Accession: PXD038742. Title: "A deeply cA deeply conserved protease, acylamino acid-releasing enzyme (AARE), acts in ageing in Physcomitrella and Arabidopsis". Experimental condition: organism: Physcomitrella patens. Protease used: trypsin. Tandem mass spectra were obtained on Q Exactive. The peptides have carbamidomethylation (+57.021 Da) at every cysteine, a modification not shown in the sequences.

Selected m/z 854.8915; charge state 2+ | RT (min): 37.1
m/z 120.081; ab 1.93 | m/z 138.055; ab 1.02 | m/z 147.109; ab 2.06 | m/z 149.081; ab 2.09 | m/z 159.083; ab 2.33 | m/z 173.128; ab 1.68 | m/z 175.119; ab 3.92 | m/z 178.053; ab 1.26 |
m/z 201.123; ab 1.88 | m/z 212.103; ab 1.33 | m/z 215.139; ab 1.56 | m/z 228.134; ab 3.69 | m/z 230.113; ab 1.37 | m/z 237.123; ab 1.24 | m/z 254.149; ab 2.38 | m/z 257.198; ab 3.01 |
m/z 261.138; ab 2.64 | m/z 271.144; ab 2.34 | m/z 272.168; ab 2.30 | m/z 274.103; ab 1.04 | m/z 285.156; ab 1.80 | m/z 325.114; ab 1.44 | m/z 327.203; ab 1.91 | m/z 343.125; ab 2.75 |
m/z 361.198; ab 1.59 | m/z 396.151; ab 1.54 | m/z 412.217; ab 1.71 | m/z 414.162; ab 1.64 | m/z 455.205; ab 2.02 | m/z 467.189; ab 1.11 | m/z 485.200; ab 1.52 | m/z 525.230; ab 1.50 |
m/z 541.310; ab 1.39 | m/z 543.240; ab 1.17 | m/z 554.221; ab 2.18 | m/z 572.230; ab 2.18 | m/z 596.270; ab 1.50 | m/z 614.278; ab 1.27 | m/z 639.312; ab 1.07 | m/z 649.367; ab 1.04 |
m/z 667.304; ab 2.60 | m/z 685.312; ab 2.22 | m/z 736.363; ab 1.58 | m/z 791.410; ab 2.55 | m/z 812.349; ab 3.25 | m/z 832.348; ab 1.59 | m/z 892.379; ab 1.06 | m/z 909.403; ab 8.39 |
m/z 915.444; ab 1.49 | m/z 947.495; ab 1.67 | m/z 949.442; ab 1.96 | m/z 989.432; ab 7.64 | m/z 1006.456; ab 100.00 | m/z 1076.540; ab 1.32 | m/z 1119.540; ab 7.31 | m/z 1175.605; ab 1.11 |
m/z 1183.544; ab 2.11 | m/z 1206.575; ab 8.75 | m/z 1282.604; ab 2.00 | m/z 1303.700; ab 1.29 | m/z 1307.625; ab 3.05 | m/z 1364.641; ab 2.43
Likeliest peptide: AASDGTSLPPGACYWR (99%)
Modified residues: only the fixed ones | Precursor error: +0.6 ppm | Cleavages seen: 10 of 15 | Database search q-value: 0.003 | Protein: SMP-30/Gluconolactonase/LRE-like region domain-containing protein (LOC112281902, A0A2K1KQD2) | Residues: 24-39 | Observed mass: 1707.768 Da | Order taken from the database: A1-S3, G11-Y14
Explained peaks: 175.119 [y_1+ +R] | 361.198 [y_2+ +W] | 812.349 [y_6+] | 909.403 [y_7+ +P] | 1006.456 [y_8+ +P] | 1119.540 [y_9+ +L] | 1206.575 [y_10+ +S] | 1307.625 [y_11+ +T] | 1364.641 [y_12+ +G] | 230.113 [b_3+ +AAS] | 892.379 [y_7-NH3+] | 989.432 [y_8-NH3+] | 212.103 [b_3-H2O+] | 485.200 [b_6-H2O+] | 572.230 [b_7-H2O+] | 685.312 [b_8-H2O+] | 173.128 [internal SL-CO] | 201.123 [internal SL] | 274.103 [internal ASD]